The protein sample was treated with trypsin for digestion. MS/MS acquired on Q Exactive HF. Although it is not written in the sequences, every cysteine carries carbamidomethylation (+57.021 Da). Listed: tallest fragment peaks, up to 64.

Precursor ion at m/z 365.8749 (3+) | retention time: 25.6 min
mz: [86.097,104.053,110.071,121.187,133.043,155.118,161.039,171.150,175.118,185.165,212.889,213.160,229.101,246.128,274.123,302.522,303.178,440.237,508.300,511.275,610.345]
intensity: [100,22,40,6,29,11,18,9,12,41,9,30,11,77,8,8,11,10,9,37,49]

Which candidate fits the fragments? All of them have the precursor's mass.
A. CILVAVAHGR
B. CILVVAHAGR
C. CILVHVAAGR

B; CILVVAHAGR. The b and y ions that match come to 4 for A, 6 for B and 4 for C.

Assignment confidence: almost certain
Assignments: 175.118 [y1]; 303.178 [y3]; 440.237 [y4]; 511.275 [y5]; 610.345 [y6]; 274.123 [b2]; 133.043 [a1]; 246.128 [a2]; 185.165 [internal LV-28]; 213.160 [internal LV]; 86.097 [imm L/I]; 110.071 [imm H]